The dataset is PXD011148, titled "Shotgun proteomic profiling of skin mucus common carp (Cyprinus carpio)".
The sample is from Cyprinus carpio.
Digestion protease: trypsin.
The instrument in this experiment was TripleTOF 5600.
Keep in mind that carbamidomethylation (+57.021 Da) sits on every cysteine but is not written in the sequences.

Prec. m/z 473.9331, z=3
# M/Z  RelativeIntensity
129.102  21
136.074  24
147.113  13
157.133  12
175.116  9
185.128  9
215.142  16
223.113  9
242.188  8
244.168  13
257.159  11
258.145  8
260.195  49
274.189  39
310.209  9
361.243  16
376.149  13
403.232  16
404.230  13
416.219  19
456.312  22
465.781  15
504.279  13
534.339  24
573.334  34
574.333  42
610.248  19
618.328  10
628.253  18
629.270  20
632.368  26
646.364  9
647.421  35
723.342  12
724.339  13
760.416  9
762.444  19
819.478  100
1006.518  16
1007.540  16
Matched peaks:
y1-H2O+	129.102
y1+	147.113
a2+	157.133
b2+	185.128
y2+	244.168
y10++	504.279
y12++	618.328
y10+	1007.540
Proposed sequence: LAVEGSSGFKVTPK - 90%
Formula: C64H106N16O20 | Error: +0.4 ppm | Matched intensity: 13% | Backbone bonds with an ion: 4 of 13 | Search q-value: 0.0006 | Observed mass: 1418.777 Da | Order not shown by the fragments: L1-A2, V3-E4, G5-T12